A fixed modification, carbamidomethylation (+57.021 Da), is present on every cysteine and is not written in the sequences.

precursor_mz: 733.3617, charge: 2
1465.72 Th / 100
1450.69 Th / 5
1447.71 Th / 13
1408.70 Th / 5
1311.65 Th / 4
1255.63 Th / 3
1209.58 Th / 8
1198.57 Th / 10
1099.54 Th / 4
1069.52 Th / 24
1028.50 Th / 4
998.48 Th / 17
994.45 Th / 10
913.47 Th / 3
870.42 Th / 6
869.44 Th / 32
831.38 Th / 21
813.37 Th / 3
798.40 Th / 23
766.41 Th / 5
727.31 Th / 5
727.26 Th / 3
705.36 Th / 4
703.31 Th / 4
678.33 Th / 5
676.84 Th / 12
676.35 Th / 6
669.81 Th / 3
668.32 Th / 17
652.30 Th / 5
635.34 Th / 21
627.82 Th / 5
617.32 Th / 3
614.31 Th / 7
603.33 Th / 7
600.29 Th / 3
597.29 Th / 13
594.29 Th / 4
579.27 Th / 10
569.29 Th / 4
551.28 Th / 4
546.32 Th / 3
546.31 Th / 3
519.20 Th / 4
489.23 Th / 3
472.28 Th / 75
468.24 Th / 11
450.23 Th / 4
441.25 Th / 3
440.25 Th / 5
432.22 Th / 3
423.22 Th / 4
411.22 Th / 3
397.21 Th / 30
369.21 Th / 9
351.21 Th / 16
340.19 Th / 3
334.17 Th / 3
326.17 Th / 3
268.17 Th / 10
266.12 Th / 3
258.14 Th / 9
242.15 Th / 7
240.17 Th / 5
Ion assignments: 472.28: y4+ | 635.34: y5+ | 798.40: y6+ | 869.44: y7+ | 998.48: y8+ | 1069.52: y9+ | 1198.57: y10+ | 1311.65: y11+ | 1408.70: y12+ | 268.17: b3+ | 397.21: b4+ | 468.24: b5+ | 597.29: b6+ | 668.32: b7+ | 831.38: b8+ | 994.45: b9+ | 258.14: y2-H2O+ | 617.32: y5-H2O+ | 450.23: b5-H2O+ | 579.27: b6-H2O+ | 813.37: b8-H2O+ | 240.17: a3+ | 369.21: a4+ | 440.25: a5+ | 569.29: a6+ | 1465.72: precursor+ | 326.17: int(PVE) | 340.19: int(PIE) | 489.23: int(YPVE)
Peptide matches:
1. GPIEAEAYYPVEK (high)
Molecular formula: C68H100N14O22 | Error: -3.3 ppm | Backbone bonds with an ion: 9 of 12 | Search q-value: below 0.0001 | Source protein: ATP synthase subunit alpha (atpA, B2UNX6) | Organism: Akkermansia muciniphila | Residues the ladder does not order: P10-K13

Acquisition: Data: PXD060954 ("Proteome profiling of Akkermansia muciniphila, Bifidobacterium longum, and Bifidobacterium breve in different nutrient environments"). In terms of species, the sample is from Akkermansia muciniphila ATCC BAA-835. The sample: strain: ATCC BAA-835; treatment: monoculture; medium: BHI base medium; material: cell pellet; time: 24 h. Enzyme used for proteolysis: trypsin. Run on timsTOF Pro.